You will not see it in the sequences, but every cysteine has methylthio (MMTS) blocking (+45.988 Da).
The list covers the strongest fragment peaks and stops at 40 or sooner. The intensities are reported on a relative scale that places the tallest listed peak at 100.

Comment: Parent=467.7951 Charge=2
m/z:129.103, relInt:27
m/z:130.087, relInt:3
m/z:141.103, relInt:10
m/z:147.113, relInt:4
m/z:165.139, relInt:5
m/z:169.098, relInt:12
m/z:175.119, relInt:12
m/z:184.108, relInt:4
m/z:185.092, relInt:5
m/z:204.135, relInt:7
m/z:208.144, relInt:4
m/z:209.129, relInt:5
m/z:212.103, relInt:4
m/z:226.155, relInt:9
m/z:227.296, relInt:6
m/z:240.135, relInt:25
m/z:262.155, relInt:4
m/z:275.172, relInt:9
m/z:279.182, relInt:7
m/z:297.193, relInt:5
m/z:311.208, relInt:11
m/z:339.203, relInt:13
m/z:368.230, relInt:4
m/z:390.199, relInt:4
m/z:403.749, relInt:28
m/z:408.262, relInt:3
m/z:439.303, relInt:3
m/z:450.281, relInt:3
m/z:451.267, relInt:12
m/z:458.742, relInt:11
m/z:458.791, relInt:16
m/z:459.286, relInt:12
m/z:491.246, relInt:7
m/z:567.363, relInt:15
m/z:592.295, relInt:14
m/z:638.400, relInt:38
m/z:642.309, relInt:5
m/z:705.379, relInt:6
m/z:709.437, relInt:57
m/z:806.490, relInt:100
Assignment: KPAAVPPVR, near certain
Molecular formula: C43H75N13O10
Calculated monoisotopic mass: 933.5760 Da
Matched intensity: 73%
Bonds covered: 5 of 8
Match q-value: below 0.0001
Measured neutral mass: 933.576 Da
Peak assignments:
m/z:129.103, relInt:27, id:none
m/z:130.087, relInt:3, id:none
m/z:141.103, relInt:10, id:internal PA-CO
m/z:147.113, relInt:4, id:none
m/z:165.139, relInt:5, id:none
m/z:169.098, relInt:12, id:internal PA
m/z:175.119, relInt:12, id:y1+
m/z:184.108, relInt:4, id:none
m/z:185.092, relInt:5, id:none
m/z:204.135, relInt:7, id:none
m/z:208.144, relInt:4, id:b2-H2O+
m/z:209.129, relInt:5, id:b2-NH3+
m/z:212.103, relInt:4, id:none
m/z:226.155, relInt:9, id:b2+
m/z:227.296, relInt:6, id:none
m/z:240.135, relInt:25, id:internal PAA
m/z:262.155, relInt:4, id:none
m/z:275.172, relInt:9, id:none
m/z:279.182, relInt:7, id:b3-H2O+
m/z:297.193, relInt:5, id:b3+
m/z:311.208, relInt:11, id:none
m/z:339.203, relInt:13, id:internal PAAV
m/z:368.230, relInt:4, id:b4+
m/z:390.199, relInt:4, id:none
m/z:403.749, relInt:28, id:y8++
m/z:408.262, relInt:3, id:none
m/z:439.303, relInt:3, id:none
m/z:450.281, relInt:3, id:y4-H2O+
m/z:451.267, relInt:12, id:y4-NH3+
m/z:458.742, relInt:11, id:none
m/z:458.791, relInt:16, id:prec-H2O++
m/z:459.286, relInt:12, id:prec-NH3++
m/z:491.246, relInt:7, id:none
m/z:567.363, relInt:15, id:y5+
m/z:592.295, relInt:14, id:none
m/z:638.400, relInt:38, id:y6+
m/z:642.309, relInt:5, id:none
m/z:705.379, relInt:6, id:none
m/z:709.437, relInt:57, id:y7+
m/z:806.490, relInt:100, id:y8+

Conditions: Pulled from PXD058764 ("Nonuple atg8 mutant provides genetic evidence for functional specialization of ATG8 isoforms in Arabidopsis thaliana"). In terms of species, the sample is from Arabidopsis thaliana. Conditions of this sample: strain: Col-0; material: seedlings, 7-day-old; extract: streptavidin pull-down of biotinylated proteins, on-bead trypsin digest. The proteins were cleaved with trypsin. Spectra from Orbitrap Exploris 480, fragmentation method HCD.